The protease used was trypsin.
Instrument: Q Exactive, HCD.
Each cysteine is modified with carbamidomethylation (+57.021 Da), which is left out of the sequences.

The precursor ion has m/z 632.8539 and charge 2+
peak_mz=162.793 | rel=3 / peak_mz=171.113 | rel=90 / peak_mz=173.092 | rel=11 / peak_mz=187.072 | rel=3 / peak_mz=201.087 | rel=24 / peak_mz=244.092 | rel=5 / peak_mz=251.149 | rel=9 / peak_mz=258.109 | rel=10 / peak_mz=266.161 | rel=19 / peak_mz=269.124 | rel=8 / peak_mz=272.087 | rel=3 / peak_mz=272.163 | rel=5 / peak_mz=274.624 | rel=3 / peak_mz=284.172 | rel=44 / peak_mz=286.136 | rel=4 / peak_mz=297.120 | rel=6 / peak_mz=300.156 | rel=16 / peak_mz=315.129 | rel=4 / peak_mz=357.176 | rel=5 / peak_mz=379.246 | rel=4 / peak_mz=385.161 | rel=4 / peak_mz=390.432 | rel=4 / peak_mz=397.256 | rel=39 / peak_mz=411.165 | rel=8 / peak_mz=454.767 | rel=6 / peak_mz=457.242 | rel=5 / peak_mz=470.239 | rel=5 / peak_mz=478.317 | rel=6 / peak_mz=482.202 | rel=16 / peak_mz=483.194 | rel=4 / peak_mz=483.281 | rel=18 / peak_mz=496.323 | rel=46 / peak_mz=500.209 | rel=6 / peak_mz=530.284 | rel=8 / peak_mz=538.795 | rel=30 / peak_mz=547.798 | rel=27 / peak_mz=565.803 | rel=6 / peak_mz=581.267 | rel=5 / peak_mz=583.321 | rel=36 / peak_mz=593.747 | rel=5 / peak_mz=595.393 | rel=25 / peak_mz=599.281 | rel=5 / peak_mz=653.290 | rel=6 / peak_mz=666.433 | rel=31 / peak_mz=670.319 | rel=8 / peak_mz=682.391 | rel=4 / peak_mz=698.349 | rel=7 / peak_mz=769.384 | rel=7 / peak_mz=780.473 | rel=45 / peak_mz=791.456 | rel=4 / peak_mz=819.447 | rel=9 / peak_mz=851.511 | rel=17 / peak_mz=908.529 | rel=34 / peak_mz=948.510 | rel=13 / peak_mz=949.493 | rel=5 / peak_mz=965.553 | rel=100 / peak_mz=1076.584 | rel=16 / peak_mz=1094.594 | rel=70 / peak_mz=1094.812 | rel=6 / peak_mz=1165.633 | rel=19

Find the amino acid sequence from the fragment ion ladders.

The precursor m/z of 632.8539 at charge 2+ translates to a neutral mass of 1263.693 Da.

y series, read from the C-terminus, starting from water plus a proton (19.018):
y2 284.172: +265.154 = a gap that fits H + K (order open)
y3 397.256: +113.084 = L/I
y4 496.323: +99.067 = V
y5 595.393: +99.070 = V
y6 666.433: +71.040 = A
y7 780.473: +114.040 = N
y8 851.511: +71.038 = A
y9 908.529: +57.018 = G
y10 965.553: +57.024 = G
y11 1094.594: +129.041 = E
y12 1165.633: +71.039 = A
From the final y ion to the whole peptide (MH+): 99.07 = V

b ions read from the N-terminal end; the starting point is a proton (1.007):
b2 171.113: +170.106 = a gap that fits A + V, or G + L/I (order open)
b3 300.156: +129.043 = E
b4 357.176: +57.020 = G
b 599.281: +242.105 = a gap that fits N + Q (order open)
b 670.319: +71.038 = A
b 769.384: +99.065 = V

What the steps support is VAEGGANAVVL[265.154 Da]; they leave the rest open. Each L may be isoleucine.

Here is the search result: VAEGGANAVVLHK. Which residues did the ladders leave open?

HK accounts for the 265.154 gap (calc. 265.154).
Calculated mass 1263.694 Da; observed 1263.693 Da.

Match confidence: 99%
Fragment assignments:
ion	m/z
y2	284.17
y3	397.26
y4	496.32
y5	595.39
y6	666.43
y7	780.47
y8	851.51
y9	908.53
y9^2+	454.77
y10	965.55
y10^2+	483.28
y11	1094.59
y11^2+	547.80
y12	1165.63
y12^2+	583.32
b2	171.11
b3	300.16
b4	357.18
b7	599.28
b8	670.32
b9	769.38
y2-18	266.16
y3-18	379.25
y4-18	478.32
y11-18	1076.58
y11-18^2+	538.80
b7-18	581.27
b8-17	653.29
a3	272.16
int AE-28	173.09
int EG	187.07
int AE	201.09
int EGG	244.09
int LH	251.15
int AEG	258.11
int AEGG	315.13